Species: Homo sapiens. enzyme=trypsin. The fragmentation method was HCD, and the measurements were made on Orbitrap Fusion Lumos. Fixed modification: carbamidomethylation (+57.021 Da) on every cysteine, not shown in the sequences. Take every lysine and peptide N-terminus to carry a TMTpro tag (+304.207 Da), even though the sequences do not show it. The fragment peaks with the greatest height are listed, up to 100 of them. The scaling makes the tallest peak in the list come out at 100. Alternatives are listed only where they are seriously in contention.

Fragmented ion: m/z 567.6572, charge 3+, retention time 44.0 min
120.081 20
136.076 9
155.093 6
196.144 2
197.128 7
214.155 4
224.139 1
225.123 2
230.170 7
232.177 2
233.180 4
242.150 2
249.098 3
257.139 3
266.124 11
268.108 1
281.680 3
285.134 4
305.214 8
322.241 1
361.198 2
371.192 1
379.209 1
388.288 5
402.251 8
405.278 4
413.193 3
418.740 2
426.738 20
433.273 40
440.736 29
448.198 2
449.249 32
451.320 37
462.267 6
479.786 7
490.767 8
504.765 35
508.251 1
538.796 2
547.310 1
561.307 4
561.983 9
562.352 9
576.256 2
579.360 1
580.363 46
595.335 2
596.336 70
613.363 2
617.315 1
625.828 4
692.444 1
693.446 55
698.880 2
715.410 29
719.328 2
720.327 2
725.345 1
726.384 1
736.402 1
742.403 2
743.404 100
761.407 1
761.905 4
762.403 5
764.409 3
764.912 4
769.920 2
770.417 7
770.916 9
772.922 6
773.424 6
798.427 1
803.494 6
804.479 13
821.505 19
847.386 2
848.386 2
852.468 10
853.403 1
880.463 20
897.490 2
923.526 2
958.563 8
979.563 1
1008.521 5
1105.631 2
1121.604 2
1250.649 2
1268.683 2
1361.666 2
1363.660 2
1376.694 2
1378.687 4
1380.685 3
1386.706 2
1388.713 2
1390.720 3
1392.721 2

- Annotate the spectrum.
  120.081 Imm-F
136.076 Imm-Y
214.155 int. QL-CO
242.150 int. QL
257.139 int. FH-CO
266.124 int. HQ
281.680 y2-H2O++
285.134 int. FH
305.214 cleaved tag
371.192 int. QLE
379.209 int. HQL
402.251 y4-H2O++
405.278 a1
413.193 int. FHQ
433.273 b1
440.736 b4++
448.198 int. YFH
451.320 y1
479.786 y5++
504.765 b5++
508.251 int. HQLE
561.307 b6++
561.983 precursor-NH3+++
562.352 y2-H2O
576.256 int. YFHQ
580.363 y2
596.336 b2
617.315 b7-NH3++
625.828 b7++
693.446 y3
715.410 a3
726.384 b3-NH3
743.404 b3
803.494 y4-H2O
804.479 y4-NH3
821.505 y4
852.468 a4
880.463 b4
958.563 y5
1008.521 b5
1105.631 y6
1121.604 b6
1250.649 b7

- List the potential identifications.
  QYFHQLEK [99%]